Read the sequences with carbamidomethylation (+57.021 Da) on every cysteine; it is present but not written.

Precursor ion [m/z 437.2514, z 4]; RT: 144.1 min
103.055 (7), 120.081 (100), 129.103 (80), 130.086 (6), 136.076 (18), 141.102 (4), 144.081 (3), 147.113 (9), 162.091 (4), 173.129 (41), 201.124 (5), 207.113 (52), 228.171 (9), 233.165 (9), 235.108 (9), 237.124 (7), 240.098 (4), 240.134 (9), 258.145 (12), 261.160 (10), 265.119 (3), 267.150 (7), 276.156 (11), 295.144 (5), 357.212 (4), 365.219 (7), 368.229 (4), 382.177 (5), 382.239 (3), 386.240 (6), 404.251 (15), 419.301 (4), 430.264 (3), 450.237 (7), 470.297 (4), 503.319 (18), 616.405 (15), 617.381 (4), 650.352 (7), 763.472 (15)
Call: SLKTYGVSFFLVKEK
Probability correct: 99%
Mods: none | Elemental formula: C84H132N18O22 | Precursor error: +0.1 ppm | Share of listed intensity explained: 91% | Bond coverage: 9 of 14 | Taxon: Homo sapiens | Order not fixed by the main ion series: S1-L2, K3-T4, Y5-G6, V7-F9
Peak labels:
| m/z | ion |
|---|---|
| 147.113 | y(1) |
| 276.156 | y(2) |
| 404.251 | y(3) |
| 503.319 | y(4) |
| 616.405 | y(5) |
| 763.472 | y(6) |
| 382.239 | y(6) 2+ |
| 201.124 | b(2) |
| 430.264 | b(4) |
| 650.352 | b(6) |
| 129.103 | y(1)-H2O |
| 130.086 | y(1)-NH3 |
| 258.145 | y(2)-H2O |
| 386.240 | y(3)-H2O |
| 173.129 | a(2) |
| 207.113 | int(SF-CO) |
| 228.171 | int(VK) |
| 233.165 | int(FL-CO) |
| 235.108 | int(SF) |
| 237.124 | int(TY-CO) |
| 261.160 | int(FL) |
| 265.119 | int(TY) |
| 267.150 | int(FF-CO) |
| 295.144 | int(FF) |
| 357.212 | int(VKE) |
| 382.177 | int(SFF) |
| 450.237 | int(KTYG) |
| 470.297 | int(LVKE) |
| 120.081 | immonium F |
| 136.076 | immonium Y |

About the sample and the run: Sample species: Homo sapiens. Sample conditions: material: peripheral blood mononuclear cells; treatment: inflammatory stimulation; extract: cytoplasmic protein fraction; method: Q Exactive, shotgun LC-MS/MS. Proteins were digested with trypsin. Precursor fragmentation: HCD.